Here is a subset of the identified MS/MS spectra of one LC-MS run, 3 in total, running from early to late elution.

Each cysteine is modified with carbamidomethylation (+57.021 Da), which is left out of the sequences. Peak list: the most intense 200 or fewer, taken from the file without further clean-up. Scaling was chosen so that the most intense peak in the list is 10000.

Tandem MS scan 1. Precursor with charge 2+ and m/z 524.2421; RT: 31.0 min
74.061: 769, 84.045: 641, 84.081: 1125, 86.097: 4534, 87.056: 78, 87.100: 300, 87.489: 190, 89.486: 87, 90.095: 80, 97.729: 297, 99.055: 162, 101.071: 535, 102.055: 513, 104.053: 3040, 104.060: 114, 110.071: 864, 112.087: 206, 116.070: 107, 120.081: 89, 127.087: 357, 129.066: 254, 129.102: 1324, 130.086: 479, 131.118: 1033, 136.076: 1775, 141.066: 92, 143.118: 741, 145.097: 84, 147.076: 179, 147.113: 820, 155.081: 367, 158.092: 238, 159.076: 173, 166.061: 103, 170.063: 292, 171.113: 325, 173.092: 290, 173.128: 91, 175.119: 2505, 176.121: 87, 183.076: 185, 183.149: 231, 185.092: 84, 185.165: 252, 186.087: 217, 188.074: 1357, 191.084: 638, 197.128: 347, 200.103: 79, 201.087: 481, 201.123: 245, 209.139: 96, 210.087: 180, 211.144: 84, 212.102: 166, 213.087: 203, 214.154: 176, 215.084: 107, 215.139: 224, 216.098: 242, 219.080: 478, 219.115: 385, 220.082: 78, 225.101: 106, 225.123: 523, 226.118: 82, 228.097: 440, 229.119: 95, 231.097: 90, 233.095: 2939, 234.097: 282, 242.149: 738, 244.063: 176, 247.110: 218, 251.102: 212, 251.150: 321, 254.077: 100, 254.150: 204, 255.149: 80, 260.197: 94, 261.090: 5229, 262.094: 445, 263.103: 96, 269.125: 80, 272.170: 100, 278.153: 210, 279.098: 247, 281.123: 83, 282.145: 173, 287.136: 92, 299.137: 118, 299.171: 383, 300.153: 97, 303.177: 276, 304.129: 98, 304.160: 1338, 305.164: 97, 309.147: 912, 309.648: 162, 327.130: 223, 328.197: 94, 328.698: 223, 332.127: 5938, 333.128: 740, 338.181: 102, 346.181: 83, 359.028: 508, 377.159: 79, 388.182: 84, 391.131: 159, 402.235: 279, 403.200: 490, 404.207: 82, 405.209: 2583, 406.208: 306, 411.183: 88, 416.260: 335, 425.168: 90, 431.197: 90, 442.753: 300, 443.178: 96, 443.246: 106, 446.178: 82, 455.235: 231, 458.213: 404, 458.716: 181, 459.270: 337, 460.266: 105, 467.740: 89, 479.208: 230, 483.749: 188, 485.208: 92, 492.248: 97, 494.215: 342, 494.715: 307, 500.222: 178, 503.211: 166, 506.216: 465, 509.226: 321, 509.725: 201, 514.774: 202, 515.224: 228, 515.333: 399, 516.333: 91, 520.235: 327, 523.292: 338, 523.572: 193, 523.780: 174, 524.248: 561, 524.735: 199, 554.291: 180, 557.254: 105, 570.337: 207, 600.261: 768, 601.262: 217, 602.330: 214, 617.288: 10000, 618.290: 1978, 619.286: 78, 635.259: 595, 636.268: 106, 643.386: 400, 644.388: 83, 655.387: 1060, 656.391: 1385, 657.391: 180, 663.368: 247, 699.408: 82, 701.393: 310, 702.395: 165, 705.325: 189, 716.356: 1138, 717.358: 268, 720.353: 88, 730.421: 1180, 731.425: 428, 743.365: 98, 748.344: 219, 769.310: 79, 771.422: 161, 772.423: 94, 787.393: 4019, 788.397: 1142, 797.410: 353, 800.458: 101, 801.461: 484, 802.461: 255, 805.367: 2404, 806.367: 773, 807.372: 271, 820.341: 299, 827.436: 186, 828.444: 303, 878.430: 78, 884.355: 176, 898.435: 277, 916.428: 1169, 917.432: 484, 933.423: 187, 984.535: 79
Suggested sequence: MEAVPDTER
Chance of being right: 99%
Modifications: none | Formula: C42H70N12O17S | Monoisotopic mass: 1046.4703 Da | Backbone bonds with an ion: 8 of 8 | Organism: Mus musculus | Precursor neutral mass: 1046.470 Da
Matched peaks:
| m/z | ion |
|---|---|
| 175.12 | y1 |
| 304.16 | y2 |
| 405.21 | y3 |
| 520.24 | y4 |
| 617.29 | y5 |
| 309.15 | y5 2+ |
| 716.36 | y6 |
| 787.39 | y7 |
| 916.43 | y8 |
| 261.09 | b2 |
| 332.13 | b3 |
| 431.20 | b4 |
| 158.09 | y1-NH3 |
| 287.14 | y2-NH3 |
| 388.18 | y3-NH3 |
| 503.21 | y4-NH3 |
| 600.26 | y5-NH3 |
| 233.10 | a2 |
| 304.13 | a3 |
| 403.20 | a4 |
| 143.12 | internal AV-CO |
| 171.11 | internal AV |
| 173.09 | internal EA-CO |
| 183.08 | internal EA-H2O |
| 185.09 | internal PD-CO |
| 197.13 | internal VP |
| 201.09 | internal EA |
| 213.09 | internal PD |
| 231.10 | internal TE |
| 282.15 | internal EAV-H2O |
| 300.15 | internal EAV |
| 443.18 | internal PDTE |
| 74.06 | imm T |
| 84.05 | imm E-H2O |
| 102.06 | imm E |
| 104.05 | imm M |
| 112.09 | imm R-NH3 |
| 176.12 | y1 M+1 |
| 234.10 | a2 M+1 |
| 262.09 | b2 M+1 |
| 305.16 | y2 M+1 |
| 309.65 | y5 2+ M+1 |
| 333.13 | b3 M+1 |
| 404.21 | a4 M+1 |
| 601.26 | y5-NH3 M+1 |
| 618.29 | y5 M+1 |
| 717.36 | y6 M+1 |
| 788.40 | y7 M+1 |
| 917.43 | y8 M+1 |

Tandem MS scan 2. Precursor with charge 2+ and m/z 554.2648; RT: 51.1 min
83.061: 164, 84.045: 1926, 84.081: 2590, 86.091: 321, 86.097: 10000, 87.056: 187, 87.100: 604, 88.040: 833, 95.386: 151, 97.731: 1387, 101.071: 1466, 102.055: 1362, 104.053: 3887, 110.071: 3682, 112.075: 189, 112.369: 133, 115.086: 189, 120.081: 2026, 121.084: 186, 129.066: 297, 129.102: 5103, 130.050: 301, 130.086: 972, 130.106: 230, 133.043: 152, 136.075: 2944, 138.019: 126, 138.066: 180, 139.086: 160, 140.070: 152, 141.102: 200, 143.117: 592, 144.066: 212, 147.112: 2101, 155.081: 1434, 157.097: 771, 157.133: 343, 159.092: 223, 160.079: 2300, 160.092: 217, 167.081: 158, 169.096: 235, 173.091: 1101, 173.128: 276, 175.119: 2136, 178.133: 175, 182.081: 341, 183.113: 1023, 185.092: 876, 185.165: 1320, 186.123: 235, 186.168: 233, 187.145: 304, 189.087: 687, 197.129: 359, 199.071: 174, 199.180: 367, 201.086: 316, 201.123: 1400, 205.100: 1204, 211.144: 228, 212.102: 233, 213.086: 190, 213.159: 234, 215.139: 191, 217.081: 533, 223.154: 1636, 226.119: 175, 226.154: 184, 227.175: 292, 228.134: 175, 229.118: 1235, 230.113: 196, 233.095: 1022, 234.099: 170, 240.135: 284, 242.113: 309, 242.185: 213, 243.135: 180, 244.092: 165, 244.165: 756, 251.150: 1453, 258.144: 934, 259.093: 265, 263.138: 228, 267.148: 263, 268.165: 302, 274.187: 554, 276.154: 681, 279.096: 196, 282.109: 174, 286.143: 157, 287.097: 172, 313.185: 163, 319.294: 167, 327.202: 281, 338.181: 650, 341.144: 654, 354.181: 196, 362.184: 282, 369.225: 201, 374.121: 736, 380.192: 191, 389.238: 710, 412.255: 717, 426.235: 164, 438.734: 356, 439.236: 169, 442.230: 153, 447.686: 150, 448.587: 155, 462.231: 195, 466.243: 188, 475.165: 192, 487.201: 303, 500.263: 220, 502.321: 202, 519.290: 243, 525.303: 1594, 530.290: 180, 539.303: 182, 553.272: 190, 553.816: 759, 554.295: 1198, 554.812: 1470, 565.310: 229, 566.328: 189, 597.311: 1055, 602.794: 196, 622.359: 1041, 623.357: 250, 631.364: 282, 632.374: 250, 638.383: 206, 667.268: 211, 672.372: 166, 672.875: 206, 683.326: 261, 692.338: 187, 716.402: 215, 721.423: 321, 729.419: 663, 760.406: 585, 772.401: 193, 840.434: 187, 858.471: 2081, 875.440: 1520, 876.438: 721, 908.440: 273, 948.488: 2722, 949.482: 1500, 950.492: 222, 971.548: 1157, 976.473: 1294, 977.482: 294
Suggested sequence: MTDEEILEK
Chance of being right: 99%
Modifications: none | Formula: C46H78N10O19S | Monoisotopic mass: 1106.5165 Da | Backbone bonds with an ion: 8 of 8 | Organism: Mus musculus | Precursor neutral mass: 1106.515 Da
Matched peaks:
| m/z | ion |
|---|---|
| 147.11 | y1 |
| 276.15 | y2 |
| 389.24 | y3 |
| 502.32 | y4 |
| 631.36 | y5 |
| 760.41 | y6 |
| 875.44 | y7 |
| 976.47 | y8 |
| 233.10 | b2 |
| 129.10 | y1-H2O |
| 130.09 | y1-NH3 |
| 258.14 | y2-H2O |
| 205.10 | a2 |
| 374.12 | internal DEE |
| 475.17 | internal TDEE |
| 487.20 | internal DEEI |
| 84.05 | imm E-H2O |
| 84.08 | imm K-NH3 |
| 86.10 | imm L/I |
| 88.04 | imm D |
| 102.06 | imm E |
| 104.05 | imm M |
| 87.10 | imm L/I M+1 |
| 130.11 | y1-H2O M+1 |
| 234.10 | b2 M+1 |
| 876.44 | y7 M+1 |
| 977.48 | y8 M+1 |

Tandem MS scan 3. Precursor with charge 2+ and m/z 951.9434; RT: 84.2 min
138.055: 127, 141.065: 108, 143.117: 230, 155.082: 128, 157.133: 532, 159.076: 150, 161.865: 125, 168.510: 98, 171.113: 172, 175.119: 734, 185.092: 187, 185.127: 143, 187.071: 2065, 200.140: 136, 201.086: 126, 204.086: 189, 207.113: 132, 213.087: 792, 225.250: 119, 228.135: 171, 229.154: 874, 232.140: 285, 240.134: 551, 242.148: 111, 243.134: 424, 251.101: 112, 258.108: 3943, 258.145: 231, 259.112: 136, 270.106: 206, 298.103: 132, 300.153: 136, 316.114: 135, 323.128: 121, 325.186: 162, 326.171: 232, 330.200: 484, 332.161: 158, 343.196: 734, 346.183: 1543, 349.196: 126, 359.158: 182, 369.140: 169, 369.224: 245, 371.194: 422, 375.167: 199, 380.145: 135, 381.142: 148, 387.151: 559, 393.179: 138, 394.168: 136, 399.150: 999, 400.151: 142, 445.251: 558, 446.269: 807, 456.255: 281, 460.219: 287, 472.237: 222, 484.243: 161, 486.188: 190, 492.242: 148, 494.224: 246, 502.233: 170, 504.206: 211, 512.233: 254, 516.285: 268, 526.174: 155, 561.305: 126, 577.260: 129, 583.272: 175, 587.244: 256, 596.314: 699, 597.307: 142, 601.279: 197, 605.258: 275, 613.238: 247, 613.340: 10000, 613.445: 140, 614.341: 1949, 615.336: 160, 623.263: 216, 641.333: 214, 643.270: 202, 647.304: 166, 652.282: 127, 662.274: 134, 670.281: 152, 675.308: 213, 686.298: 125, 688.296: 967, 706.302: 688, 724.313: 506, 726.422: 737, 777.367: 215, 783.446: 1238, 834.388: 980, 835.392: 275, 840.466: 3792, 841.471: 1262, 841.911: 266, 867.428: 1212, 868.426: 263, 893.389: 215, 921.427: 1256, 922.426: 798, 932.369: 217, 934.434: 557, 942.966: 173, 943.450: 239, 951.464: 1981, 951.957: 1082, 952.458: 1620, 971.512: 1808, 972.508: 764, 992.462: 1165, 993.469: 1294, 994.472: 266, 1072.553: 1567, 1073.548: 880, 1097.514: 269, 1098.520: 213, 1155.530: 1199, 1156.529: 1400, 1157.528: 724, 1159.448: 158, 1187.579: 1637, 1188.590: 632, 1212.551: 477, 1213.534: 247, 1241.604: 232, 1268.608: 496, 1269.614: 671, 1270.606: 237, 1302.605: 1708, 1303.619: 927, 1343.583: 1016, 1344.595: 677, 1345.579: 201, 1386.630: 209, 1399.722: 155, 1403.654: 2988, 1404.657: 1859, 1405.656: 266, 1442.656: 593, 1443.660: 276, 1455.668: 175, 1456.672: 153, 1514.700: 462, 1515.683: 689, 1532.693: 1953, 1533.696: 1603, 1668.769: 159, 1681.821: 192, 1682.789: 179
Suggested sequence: GEAIETDDTMGGIPAVNGR
Chance of being right: 99%
Modifications: none | Formula: C77H127N23O31S | Monoisotopic mass: 1901.8789 Da | Backbone bonds with an ion: 17 of 18 | Organism: Mus musculus | Precursor neutral mass: 1901.872 Da
Matched peaks:
| m/z | ion |
|---|---|
| 175.12 | y1 |
| 232.14 | y2 |
| 346.18 | y3 |
| 445.25 | y4 |
| 516.29 | y5 |
| 613.34 | y6 |
| 726.42 | y7 |
| 783.45 | y8 |
| 840.47 | y9 |
| 971.51 | y10 |
| 1072.55 | y11 |
| 1187.58 | y12 |
| 1302.61 | y13 |
| 1403.65 | y14 |
| 1532.69 | y15 |
| 187.07 | b2 |
| 258.11 | b3 |
| 371.19 | b4 |
| 601.28 | b6 |
| 596.31 | y6-NH3 |
| 1386.63 | y14-NH3 |
| 1514.70 | y15-H2O |
| 1515.68 | y15-NH3 |
| 583.27 | b6-H2O |
| 1159.45 | b12-H2O |
| 159.08 | a2 |
| 343.20 | a4 |
| 143.12 | internal GI-CO |
| 157.13 | internal AI-CO |
| 171.11 | internal GI |
| 185.13 | internal AI |
| 201.09 | internal EA |
| 228.14 | internal GGI |
| 243.13 | internal IE |
| 325.19 | internal GGIP |
| 259.11 | b3 M+1 |
| 614.34 | y6 M+1 |
| 841.47 | y9 M+1 |
| 972.51 | y10 M+1 |
| 1073.55 | y11 M+1 |
| 1188.59 | y12 M+1 |
| 1303.62 | y13 M+1 |
| 1404.66 | y14 M+1 |
| 1405.66 | y14 M+2 |
| 1533.70 | y15 M+1 |
Probable second peptide in the scan: FSPDGELYASGSEDGTLR (2+), giving b3 332.16, y4 446.27, b5 504.21, y7 777.37, y8 834.39, y9 921.43, y10 992.46, y11 1155.53, y12 1268.61

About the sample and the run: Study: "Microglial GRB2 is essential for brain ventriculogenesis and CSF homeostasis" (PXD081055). Derived from Mus musculus. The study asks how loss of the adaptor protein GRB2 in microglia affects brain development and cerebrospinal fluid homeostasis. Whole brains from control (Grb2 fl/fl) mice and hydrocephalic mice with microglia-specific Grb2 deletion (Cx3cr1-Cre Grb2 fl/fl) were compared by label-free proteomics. The sample: material: whole brain; genotype: microglia-specific Grb2 knockout (Cx3cr1-Cre Grb2 fl/fl); health: hydrocephalus. The sample was digested using trypsin. Spectra were acquired by HCD fragmentation; the instrument was Q Exactive Plus.